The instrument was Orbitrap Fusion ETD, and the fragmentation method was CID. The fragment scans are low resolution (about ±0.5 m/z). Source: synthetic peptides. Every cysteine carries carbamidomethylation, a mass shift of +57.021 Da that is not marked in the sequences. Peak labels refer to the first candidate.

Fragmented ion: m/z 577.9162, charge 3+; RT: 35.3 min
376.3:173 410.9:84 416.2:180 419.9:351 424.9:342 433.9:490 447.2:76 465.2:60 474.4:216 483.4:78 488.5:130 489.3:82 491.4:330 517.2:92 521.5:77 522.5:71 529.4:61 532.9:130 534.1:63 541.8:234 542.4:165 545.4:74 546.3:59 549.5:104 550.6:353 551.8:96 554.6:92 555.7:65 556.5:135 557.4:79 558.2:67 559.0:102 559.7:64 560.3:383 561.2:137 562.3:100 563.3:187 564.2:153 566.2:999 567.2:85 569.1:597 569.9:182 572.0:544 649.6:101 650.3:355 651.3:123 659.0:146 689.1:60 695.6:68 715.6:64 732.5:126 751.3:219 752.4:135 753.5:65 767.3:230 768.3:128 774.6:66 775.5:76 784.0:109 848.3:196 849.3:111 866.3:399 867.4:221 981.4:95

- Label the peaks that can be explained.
  416.2 → y3 +LHF
563.3 → y4 +M[Oxidation]
650.3 → y5 +S
751.3 → y6 +T
376.3 → y6^2
483.4 → y8^2 +VD
767.3 → b6
981.4 → b8 +VD
491.4 → b8^2
541.8 → b9^2 +T
659.0 → b11^2 +SM[Oxidation]
784.0 → b13^2 +LH
474.4 → y8-H2O^2
532.9 → b9-H2O^2
424.9 → b7-H2O^2 or y7-H2O^2
433.9 → y7^2 or b7^2
848.3 → b7-H2O or y7-H2O
866.3 → y7 or b7
572.0 → precursor-H2O^3
651.3 → y5 isotope
752.4 → y6 isotope
768.3 → b6 isotope

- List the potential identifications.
  SYHYSEVDTSM[Oxidation]LHF 0.99

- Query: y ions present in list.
  y3, y4, y5, y6 and y8.